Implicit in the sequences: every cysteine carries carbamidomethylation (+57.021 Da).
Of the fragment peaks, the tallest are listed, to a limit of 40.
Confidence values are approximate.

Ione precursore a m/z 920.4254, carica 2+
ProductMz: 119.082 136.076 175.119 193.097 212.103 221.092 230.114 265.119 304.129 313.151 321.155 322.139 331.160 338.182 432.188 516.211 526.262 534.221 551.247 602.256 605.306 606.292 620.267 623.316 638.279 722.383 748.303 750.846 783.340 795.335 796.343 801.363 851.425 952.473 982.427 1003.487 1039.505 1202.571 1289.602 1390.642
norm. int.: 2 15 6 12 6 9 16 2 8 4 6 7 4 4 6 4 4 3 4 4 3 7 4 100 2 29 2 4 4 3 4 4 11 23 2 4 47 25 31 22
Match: GYTQTSYSTEVPSTYR
Probability: 0.99
PTMs: none
Theoretical neutral mass: 1838.8323 Da
Mass error: +2.2 ppm
Intensity explained: 93%
Bond coverage: 13 of 15
Neutral mass: 1838.836 Da
Peak annotations:
- 623.316: y5
- 1039.505: y9
- 1289.602: y11
- 722.383: y6
- 1202.571: y10
- 952.473: y8
- 1390.642: y12
- 230.114: TQ internal
- 136.076: imm(Y)
- 193.097: a2
- 851.425: y7
- 221.092: b2
- 304.129: b3-H2O
- 322.139: b3
- 606.292: y5-NH3
- 175.119: y1
- 321.155: y2-NH3
- 212.103: TQ-H2O internal
- 432.188: b4-H2O
- 338.182: y2
- 620.267: b6-H2O
- 313.151: TQT-H2O internal
- 551.247: b5
- 331.160: TQT internal
- 526.262: y4
- 750.846: y13-H2O++
- 534.221: b5-NH3
- 605.306: y5-H2O
- 265.119: YT internal
- 638.279: b6

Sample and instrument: Biological source: Homo sapiens. Fragmentation | HCD.